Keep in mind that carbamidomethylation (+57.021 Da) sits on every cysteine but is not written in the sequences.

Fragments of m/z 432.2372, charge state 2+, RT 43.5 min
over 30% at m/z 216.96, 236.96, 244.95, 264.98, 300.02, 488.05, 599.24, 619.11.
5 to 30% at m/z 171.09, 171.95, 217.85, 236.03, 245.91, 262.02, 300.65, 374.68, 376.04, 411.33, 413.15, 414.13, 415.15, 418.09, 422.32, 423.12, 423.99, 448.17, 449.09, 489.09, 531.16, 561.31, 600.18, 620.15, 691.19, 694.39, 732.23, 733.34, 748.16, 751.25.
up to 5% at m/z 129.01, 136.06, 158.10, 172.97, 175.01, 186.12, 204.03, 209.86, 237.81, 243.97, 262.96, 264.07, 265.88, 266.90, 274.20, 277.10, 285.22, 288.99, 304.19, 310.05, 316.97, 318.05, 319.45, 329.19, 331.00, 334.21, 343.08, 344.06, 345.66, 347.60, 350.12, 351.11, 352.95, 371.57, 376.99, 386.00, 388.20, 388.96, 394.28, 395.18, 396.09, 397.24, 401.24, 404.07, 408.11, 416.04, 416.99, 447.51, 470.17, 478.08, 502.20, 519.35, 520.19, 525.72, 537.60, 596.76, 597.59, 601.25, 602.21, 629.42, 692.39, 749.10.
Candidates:
  FNIINDK	85%
  other	15%
Modifications: none; Theoretical neutral mass: 862.4549 Da; Precursor mass error: +5.8 ppm; Backbone bonds with an ion: 1 of 6; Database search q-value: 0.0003; Source protein: Probable zinc protease PqqL (pqqL, P31828); Location: 270-276; Protein's organism: Escherichia coli
Marked peaks:
376.04 y3+
376.99 y3+ isotope
488.05 b4+

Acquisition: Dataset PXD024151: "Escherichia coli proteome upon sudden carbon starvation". The sample was prepared from Escherichia coli. Recorded for this sample: material: cells. Digestion was done with trypsin. The measurements used LTQ Orbitrap Elite as the mass spectrometer and CID for fragmentation. Fragment tolerance: 0.5 m/z.